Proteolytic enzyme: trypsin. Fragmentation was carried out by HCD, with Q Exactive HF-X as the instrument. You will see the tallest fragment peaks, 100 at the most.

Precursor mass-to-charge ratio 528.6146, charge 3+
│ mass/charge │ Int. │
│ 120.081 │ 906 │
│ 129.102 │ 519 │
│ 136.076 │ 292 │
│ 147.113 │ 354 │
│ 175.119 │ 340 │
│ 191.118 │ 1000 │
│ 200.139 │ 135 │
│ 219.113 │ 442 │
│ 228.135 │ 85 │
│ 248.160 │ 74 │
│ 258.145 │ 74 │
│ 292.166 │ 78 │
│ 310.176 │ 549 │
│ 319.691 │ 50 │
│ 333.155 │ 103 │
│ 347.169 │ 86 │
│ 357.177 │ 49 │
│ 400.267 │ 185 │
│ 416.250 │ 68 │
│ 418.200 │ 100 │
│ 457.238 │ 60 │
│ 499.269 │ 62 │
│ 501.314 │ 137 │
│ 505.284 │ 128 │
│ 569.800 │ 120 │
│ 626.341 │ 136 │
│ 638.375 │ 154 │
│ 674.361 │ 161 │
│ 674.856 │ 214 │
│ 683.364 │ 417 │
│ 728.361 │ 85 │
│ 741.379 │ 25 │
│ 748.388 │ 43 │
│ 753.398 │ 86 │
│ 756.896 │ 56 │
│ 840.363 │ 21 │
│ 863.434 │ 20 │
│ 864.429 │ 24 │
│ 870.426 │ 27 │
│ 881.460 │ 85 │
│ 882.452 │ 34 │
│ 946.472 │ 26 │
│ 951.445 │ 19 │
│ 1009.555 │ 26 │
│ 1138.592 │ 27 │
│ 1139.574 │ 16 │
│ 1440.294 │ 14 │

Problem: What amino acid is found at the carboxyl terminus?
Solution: Lysine, i.e. K.

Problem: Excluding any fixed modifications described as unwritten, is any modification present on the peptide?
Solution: Yes. Mods: deamidation on N8.

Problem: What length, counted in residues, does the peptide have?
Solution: The peptide is 13 residues long.

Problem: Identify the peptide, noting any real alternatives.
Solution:
1. AFNLEKQN(+0.98)HTPRK, very high

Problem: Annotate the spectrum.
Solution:
147.113	y1
400.267	y3
501.314	y4
638.375	y5
319.691	y5++
753.398	y6
881.460	y7
1009.555	y8
505.284	y8++
1138.592	y9
569.800	y9++
626.341	y10++
683.364	y11++
756.896	y12++
219.113	b2
333.155	b3
946.472	b8
129.102	y1-H2O
863.434	y7-H2O
864.429	y7-NH3
674.361	y11-H2O++
674.856	y11-NH3++
748.388	y12-NH3++
191.118	a2
200.139	int NL-CO
228.135	int NL
258.145	int EK
357.177	int NLE
120.081	F immonium

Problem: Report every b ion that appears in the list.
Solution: b2, b3 and b8.

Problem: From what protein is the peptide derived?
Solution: Non-POU domain-containing octamer-binding protein (Nono, Q99K48), residues 6 to 18.

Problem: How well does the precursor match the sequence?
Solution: The calculated m/z equals 528.6145; accordingly, the error equals +0.2 ppm.